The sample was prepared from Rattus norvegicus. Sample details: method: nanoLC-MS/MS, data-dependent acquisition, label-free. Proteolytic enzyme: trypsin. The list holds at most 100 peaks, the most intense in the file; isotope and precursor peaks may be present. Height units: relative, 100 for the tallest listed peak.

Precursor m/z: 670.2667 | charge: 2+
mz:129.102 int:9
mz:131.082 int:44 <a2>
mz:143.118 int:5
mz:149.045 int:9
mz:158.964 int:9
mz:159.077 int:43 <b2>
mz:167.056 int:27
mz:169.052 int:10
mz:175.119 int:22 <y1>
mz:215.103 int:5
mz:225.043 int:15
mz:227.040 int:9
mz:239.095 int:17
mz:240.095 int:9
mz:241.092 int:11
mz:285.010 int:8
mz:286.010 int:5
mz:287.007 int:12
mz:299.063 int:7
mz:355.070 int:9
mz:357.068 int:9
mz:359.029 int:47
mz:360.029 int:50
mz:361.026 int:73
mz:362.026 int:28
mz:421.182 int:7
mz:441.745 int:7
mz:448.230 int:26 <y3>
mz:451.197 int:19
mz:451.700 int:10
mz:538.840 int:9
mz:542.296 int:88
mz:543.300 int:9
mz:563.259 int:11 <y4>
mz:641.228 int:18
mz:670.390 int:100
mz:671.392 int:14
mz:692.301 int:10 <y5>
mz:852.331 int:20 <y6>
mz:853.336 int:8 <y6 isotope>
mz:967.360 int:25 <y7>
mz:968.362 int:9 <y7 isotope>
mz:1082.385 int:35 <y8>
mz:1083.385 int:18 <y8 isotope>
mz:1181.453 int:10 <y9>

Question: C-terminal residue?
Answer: Arginine, written R.

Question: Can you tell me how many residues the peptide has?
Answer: Residue count: 11.

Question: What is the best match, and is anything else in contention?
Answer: SAVDDC[Carbamidomethyl]Q[Deamidated]DSWR - very strong

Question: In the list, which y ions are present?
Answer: y1, y3, y4, y5, y6, y7, y8 and y9.

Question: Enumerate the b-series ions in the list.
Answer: b2.

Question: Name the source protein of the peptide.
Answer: 6-phosphogluconate dehydrogenase, decarboxylating (Pgd, P85968), residues 397 to 407 (not unique: other genes encoding it, 1).